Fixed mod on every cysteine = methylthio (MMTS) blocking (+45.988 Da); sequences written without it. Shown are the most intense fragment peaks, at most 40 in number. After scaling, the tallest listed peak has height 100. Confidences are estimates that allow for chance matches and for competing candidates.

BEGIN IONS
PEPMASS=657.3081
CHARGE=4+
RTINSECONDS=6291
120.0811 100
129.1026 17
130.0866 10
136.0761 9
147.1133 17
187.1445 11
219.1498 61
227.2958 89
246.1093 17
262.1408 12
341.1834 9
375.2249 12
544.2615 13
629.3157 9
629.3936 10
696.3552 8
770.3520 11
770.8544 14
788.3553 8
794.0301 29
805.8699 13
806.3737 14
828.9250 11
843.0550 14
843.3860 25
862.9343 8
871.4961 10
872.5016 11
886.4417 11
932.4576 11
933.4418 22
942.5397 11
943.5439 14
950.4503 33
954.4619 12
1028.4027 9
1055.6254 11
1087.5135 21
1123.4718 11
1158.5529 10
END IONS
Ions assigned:
* 147.1133 = y1 +K
* 262.1408 = y2 +D
* 375.2249 = y3 +L
* 950.4503 = y8
* 1087.5135 = y9 +H
* 544.2615 = y9(2+)
* 1158.5529 = y10 +A
* 629.3157 = y11(2+) +V
* 954.4619 = y17(2+)
* 794.0301 = y21(3+)
* 843.0550 = y22(3+) +F
* 1028.4027 = b9
* 770.3520 = b14(2+)
* 129.1026 = y1-H2O
* 130.0866 = y1-NH3
* 932.4576 = y8-H2O
* 933.4418 = y8-NH3
* 219.1498 = a2
* 120.0811 = immonium F
* 770.8544 = b14(2+) iso1
* 843.3860 = y22(3+) iso1
Putative IDs:
#1 VFNDNEHN[Deamidated]GVLEVAHSMVEELDK | leaning
Neutral mass: 2625.203 Da

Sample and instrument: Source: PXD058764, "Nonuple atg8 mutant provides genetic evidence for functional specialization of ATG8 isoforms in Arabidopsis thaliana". Origin (species): Arabidopsis thaliana. Conditions of this sample: strain: Col-0; material: seedlings, 7-day-old; extract: streptavidin pull-down of biotinylated proteins, on-bead trypsin digest. The sample was digested using trypsin. Mass spectrometer Orbitrap Exploris 480, fragmentation HCD.